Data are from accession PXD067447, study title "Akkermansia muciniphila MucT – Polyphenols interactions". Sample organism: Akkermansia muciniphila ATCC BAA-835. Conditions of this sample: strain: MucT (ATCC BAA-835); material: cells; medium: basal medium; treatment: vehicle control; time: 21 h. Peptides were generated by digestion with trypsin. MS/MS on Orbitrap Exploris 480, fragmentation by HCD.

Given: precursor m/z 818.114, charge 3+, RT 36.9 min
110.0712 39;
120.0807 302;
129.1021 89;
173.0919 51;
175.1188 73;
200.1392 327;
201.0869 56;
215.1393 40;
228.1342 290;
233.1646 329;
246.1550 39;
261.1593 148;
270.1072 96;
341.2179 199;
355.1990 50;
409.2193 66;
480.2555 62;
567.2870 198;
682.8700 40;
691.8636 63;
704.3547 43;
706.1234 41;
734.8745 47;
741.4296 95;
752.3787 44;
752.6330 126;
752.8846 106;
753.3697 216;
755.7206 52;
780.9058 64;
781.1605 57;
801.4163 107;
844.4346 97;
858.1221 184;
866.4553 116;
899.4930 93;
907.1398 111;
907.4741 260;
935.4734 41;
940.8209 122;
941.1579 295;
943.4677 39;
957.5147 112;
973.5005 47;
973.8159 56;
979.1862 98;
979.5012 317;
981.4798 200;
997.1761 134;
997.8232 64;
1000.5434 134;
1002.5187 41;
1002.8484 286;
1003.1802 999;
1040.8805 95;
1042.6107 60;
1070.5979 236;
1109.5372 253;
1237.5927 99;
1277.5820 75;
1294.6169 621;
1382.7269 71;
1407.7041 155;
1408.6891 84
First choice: RVQFTPDLLPGDITGTPVLQER (0.90)
Chemical formula: C109H178N30O34 | Theoretical neutral mass: 2451.3122 Da | Explained intensity: 15% | Bond coverage: 7 of 21 | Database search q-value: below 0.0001 | Source protein: ATPase associated with various cellular activities AAA_3 (Amuc_1170, B2URB0) | Protein's organism: Akkermansia muciniphila | Observed mass: 2451.320 Da
Assigned peaks:
y1: 175.1188
y6: 741.4296
y8: 899.4930
y9: 1000.5434
y13: 1382.7269
y13^2: 691.8636
b7: 844.4346
b8: 957.5147
b9: 1070.5979
b2-NH3^2: 120.0807
a9: 1042.6107
Apparently also in the isolation window: NLLGQQDLWSAYAR/2 at m/z 817.92, with b2 228.1342, y2 246.1550, b3 341.2179, y3 409.2193, y4 480.2555, y5 567.2870, y6 753.3697, y7 866.4553, y8 981.4798, y9 1109.5372, y10 1237.5927, y11 1294.6169, y12 1407.7041